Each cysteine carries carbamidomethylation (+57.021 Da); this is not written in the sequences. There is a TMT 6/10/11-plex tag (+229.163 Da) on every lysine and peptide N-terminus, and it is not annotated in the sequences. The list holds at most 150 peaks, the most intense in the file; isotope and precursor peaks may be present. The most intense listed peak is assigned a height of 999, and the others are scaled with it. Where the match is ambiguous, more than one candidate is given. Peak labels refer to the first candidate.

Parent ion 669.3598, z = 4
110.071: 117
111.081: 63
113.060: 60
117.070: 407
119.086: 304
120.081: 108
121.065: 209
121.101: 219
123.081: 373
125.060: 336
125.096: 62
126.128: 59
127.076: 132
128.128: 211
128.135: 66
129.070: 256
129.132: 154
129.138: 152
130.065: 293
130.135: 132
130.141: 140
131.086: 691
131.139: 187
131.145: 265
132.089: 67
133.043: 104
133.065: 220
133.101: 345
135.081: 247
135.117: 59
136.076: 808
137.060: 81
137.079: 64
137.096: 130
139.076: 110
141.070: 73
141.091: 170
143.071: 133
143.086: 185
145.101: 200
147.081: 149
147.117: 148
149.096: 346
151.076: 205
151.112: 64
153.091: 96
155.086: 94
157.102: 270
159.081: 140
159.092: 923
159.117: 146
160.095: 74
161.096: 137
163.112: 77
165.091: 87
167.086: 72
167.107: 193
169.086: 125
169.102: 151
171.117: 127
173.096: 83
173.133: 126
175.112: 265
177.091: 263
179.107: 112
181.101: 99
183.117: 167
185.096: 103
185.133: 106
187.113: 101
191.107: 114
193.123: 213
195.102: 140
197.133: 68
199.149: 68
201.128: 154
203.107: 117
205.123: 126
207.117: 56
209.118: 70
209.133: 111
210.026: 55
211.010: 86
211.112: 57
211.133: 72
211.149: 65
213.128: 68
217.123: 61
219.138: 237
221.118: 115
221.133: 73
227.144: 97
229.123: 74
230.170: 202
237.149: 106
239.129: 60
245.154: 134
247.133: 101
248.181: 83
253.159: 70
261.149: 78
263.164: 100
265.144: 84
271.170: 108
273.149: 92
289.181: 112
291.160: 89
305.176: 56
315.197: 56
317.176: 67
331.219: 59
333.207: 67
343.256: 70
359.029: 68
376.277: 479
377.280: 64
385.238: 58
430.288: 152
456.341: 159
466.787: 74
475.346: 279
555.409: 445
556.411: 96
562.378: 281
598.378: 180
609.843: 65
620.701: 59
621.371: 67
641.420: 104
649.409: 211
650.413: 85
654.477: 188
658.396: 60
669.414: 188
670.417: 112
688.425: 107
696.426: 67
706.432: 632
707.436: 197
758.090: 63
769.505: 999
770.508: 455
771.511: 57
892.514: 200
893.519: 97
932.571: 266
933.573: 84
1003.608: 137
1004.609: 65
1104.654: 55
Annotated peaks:
b5 769.505
W immonium 159.092
Y immonium 136.076
y5 706.432
y1 376.277
b5 13C 770.508
b3 555.409
y3 562.378
y2 475.346
b6 932.571
reporter 131.145
y4 649.409
reporter 128.128
intact tag 230.170
y6 892.514
y5 13C 707.436
b4 654.477
reporter 131.139
b2 456.341
reporter 129.132
reporter 129.138
reporter 130.141
b7 1003.608
reporter 130.135
y5-18 688.425
C(cam) immonium 133.043
y6 13C 893.519
b3 13C 556.411
y4 13C 650.413
b6 13C 933.573
W immonium 13C 160.095
b1 343.256
reporter 128.135
b7 13C 1004.609
Y immonium 13C 137.079
y1 13C 377.280
reporter 126.128
b5 13C2 771.511
b8 1104.654
Top candidate: LLVVDYATCSSASWWGSSVK (prob. 99%)
Modifications: only the fixed ones | Share of listed intensity explained: 38% | Cleavages seen: 14 of 19 | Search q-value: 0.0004 | Organism: Mus musculus | Precursor neutral mass: 2673.410 Da | Order not shown by the fragments: C9-W14

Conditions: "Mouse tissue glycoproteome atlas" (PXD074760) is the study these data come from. The material is from Mus musculus. RIPA lysis, acetone precipitation, reduction/alkylation, trypsin digestion, TMT11plex labelling per tissue (5 male, 5 female, pooled reference), ZIC-HILIC glycopeptide enrichment; nanoLC on Aurora column, Orbitrap Exploris 240, positive DDA, stepped HCD for glycopeptides. Sample details: strain: C57BL/6N; material: small intestine; extract: glycopeptide enriched (ZIC-HILIC); sex: 5 male and 5 female mice plus pooled reference in one TMT set. Enzymatic digestion was performed using trypsin. MS/MS on Orbitrap Exploris 240, fragmentation by HCD.